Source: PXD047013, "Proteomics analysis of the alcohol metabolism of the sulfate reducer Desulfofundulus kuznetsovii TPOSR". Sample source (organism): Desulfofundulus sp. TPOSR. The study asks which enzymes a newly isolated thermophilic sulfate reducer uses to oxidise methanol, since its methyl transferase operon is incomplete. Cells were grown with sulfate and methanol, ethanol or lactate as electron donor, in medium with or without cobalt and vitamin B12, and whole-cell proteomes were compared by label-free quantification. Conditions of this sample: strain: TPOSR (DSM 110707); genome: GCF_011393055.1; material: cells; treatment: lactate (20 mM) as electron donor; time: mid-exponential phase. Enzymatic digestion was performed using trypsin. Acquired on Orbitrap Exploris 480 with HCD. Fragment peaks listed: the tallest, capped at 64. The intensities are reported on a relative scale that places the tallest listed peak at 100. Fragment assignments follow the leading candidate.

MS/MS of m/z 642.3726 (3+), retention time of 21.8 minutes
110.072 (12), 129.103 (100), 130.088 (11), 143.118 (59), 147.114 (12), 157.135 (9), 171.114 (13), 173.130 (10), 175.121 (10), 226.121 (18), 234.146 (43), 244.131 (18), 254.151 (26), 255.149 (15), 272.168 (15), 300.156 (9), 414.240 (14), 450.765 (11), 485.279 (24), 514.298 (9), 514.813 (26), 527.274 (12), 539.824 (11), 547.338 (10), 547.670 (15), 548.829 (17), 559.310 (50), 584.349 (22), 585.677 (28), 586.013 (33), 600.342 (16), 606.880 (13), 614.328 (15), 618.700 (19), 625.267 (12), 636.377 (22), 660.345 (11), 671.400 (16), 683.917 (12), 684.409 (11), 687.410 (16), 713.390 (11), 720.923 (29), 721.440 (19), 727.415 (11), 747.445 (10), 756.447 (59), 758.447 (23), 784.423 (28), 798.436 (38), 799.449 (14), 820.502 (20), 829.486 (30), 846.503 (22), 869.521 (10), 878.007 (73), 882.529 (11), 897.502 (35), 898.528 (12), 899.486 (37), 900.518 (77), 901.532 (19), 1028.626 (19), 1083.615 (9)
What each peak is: {"y1+ +K": 147.11, "y2+ +S": 234.15, "y5+ +PVE": 559.31, "y6+ +K": 687.41, "y7+ +A": 758.45, "y8+ +A": 829.49, "y9+ +A": 900.52, "y9++": 450.77, "y10+ +K": 1028.63, "y10++": 514.81, "y12++ +AI": 606.88, "y13++ +E": 671.40, "y14++ +V": 720.92, "y15++ +A": 756.45, "y16++ +K": 820.50, "y16+++": 547.34, "y17++ +D": 878.01, "y17+++": 585.68, "y18+++ +V": 618.70, "b2+ +AV": 171.11, "b4+ +DK": 414.24, "b5+ +A": 485.28, "b6+ +V": 584.35, "b7+ +E": 713.39, "b8+ +A": 784.42, "b9+ +I": 897.50, "b11++ +KA": 548.83, "b14++ +AAK": 683.92, "b17++ +PVE": 846.50, "y1-H2O+": 129.10, "y1-NH3+": 130.09, "y9-H2O+": 882.53, "y15-H2O++": 747.45, "b11-H2O++": 539.82, "a2+": 143.12, "a9+": 869.52, "p-H2O+++": 636.38, "int. DK": 244.13, "int. AVE": 300.16, "y16+++ iso1": 547.67, "y17+++ iso1": 586.01}
Interpretation: AVDKAVEAIKAAAKPVESK
Reliability: 0.90
Modifications: none | Chemical formula: C85H149N23O27 | Mass error: -1.7 ppm | Matched intensity: 75% | Cleavages seen: 16 of 18 | Source protein: Chaperonin GroEL (groEL, A0A1M6E6S5) | Residues the ladder does not order: P15-E17